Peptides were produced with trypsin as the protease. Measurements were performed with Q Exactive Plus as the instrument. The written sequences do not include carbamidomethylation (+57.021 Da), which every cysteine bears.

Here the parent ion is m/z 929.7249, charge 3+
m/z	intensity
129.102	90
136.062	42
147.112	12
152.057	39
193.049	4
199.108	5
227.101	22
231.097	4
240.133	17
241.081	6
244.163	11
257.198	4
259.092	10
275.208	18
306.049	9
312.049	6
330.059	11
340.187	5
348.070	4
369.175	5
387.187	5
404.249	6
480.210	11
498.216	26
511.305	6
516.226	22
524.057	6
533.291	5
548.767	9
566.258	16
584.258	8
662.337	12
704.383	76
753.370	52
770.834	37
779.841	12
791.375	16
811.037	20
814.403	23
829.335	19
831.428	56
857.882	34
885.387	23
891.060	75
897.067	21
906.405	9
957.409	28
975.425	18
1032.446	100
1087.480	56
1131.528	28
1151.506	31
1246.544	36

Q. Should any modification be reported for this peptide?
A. Yes. On the peptide: phosphorylation on S16.

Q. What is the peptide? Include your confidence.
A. EEKESEDKPEIEDVGS[+79.9663]DEEEEKK (secure, 99%)

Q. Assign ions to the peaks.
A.
129.10,y1-H2O
147.11,y1
199.11,internal PE-CO
227.10,internal PE
231.10,a2
241.08,b2-H2O
257.20,y2-H2O
259.09,b2
275.21,y2
340.19,internal PEI
369.18,b3-H2O
387.19,b3
404.25,y3
498.22,b4-H2O
516.23,b4
533.29,y4
566.26,y10-H3PO4++
584.26,internal PEIED
662.34,y5
770.83,b13-H2O++
779.84,b13++
791.38,y6
857.88,b15++
897.07,parent-H3PO4+++
906.41,y7
957.41,b8-H2O
975.43,b8
1032.45,y9-H3PO4
1087.48,y19-H3PO4++
1246.54,y11-H3PO4

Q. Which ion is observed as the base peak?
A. That's y9-H3PO4 at m/z 1032.446, in other words the last 9 residues (GSDEEEEKK), charge 1+ after loss of phosphoric acid.

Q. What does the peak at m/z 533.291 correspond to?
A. m/z 533.291 corresponds to y4, i.e. the last 4 residues (EEKK), charge 1+.

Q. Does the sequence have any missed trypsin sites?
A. Uncut after K3 and K22; total 2.

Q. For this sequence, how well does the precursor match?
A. A theoretical m/z of 929.7254 puts the error at -0.5 ppm.